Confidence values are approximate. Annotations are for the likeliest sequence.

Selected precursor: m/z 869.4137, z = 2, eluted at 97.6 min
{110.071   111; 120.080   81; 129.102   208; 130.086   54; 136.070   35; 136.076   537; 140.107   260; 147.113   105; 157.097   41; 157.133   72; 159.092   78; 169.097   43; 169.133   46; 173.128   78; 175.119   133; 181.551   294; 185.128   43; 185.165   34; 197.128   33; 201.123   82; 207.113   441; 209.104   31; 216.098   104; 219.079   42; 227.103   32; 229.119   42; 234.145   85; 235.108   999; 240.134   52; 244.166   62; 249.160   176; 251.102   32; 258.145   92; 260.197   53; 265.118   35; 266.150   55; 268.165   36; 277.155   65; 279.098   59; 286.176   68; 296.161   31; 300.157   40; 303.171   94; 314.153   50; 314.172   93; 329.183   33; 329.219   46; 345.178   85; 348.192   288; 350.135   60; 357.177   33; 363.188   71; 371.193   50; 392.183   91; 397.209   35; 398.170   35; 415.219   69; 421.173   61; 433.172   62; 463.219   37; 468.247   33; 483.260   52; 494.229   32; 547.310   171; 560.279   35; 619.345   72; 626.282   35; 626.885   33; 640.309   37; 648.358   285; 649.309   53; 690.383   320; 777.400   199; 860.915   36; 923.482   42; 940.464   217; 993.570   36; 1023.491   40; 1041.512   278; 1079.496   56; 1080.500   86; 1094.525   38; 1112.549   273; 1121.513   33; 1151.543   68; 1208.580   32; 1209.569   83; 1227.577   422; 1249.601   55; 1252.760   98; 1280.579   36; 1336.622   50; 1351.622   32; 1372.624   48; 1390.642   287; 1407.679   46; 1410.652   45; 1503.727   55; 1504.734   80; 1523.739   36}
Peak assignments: 129.102 = y1-H2O, 130.086 = y1-NH3, 136.076 = imm Y, 147.113 = y1, 157.133 = internal-AL-CO, 185.128 = internal-AL, 207.113 = a2, 234.145 = y2, 235.108 = b2, 249.160 = internal-LY-CO, 251.102 = internal-YD-CO, 265.118 = internal-TY, 268.165 = internal-TK[Propionyl]-H2O, 277.155 = internal-LY, 279.098 = internal-YD, 286.176 = internal-TK[Propionyl], 296.161 = internal-K[Propionyl]E-H2O, 314.172 = internal-K[Propionyl]E, 345.178 = y3-H2O, 348.192 = b3, 350.135 = internal-YDA, 363.188 = y3, 392.183 = internal-LYD, 397.209 = internal-ETK[Propionyl]-H2O, 415.219 = internal-ETK[Propionyl], 463.219 = internal-ALYD, 547.310 = y4, 626.282 = b5, 648.358 = y5, 777.400 = y6, 940.464 = y7, 1041.512 = y8, 1112.549 = y9, 1209.569 = y10-H2O, 1227.577 = y10, 1372.624 = y11-H2O, 1390.642 = y11, 1503.727 = y12, 1504.734 = y12 isotope
Ranked matches:
* YALYDATYETK[Propionyl]ESK (prob. 0.90)
Formula: C79H116N16O28; Precursor error: -0.9 ppm; Share of listed intensity explained: 61%; Cleavages seen: 12 of 13; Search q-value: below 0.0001; Order not fixed by the main ion series: Y1-A2

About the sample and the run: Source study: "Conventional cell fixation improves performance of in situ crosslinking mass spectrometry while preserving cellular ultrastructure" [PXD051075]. The study's record names Escherichia coli and Homo sapiens. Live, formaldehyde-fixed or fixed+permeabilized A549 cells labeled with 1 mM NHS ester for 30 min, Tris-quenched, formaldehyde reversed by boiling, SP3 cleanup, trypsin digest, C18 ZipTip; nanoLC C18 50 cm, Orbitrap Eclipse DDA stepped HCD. Recorded for this sample: strain: A549; material: cells; treatment: no fixation; dose: 1 mM labeling reagent; time: 30 min labeling; medium: Ham's F-12K with 10% FBS. enzyme=trypsin. Spectra were acquired by HCD fragmentation; the instrument was Orbitrap Eclipse.